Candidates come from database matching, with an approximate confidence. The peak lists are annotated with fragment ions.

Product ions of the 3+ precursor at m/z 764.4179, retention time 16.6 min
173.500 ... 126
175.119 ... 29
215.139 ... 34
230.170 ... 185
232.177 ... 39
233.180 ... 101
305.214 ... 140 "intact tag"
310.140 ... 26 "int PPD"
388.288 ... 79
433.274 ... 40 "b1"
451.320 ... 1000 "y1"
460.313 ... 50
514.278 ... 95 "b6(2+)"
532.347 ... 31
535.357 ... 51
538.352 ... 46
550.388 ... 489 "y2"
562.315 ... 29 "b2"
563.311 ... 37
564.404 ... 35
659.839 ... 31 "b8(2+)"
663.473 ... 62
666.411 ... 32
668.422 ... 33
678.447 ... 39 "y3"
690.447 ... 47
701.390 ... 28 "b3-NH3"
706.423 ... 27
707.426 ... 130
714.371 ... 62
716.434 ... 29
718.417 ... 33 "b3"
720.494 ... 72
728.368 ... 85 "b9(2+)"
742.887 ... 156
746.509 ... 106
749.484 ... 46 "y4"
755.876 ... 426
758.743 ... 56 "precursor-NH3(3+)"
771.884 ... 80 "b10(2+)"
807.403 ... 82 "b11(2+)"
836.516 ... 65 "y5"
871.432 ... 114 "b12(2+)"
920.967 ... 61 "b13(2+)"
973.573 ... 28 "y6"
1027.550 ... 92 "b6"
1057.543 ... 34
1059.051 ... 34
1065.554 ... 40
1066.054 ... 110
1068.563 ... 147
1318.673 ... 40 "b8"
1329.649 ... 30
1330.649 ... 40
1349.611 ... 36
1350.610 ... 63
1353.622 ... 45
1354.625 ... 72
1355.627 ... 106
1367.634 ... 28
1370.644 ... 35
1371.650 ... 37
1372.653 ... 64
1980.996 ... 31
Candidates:
* [TMTpro]-QERPPDYQHSAQVK[TMTpro]: 0.99
Modifications: a TMTpro tag on the N-terminus and a TMTpro tag on K14
Molecular formula: C88[13C]14H161N25[15N]4O30
Error: +0.2 ppm
Explained intensity: 48%
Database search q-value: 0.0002
Order taken from the database: P4-D6, Y7-Q8

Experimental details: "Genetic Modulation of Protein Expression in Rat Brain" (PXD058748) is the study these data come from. Origin (species): Rattus norvegicus. The sample: material: whole brain. Protease for the digest: trypsin. Acquisition: HCD on Orbitrap Fusion.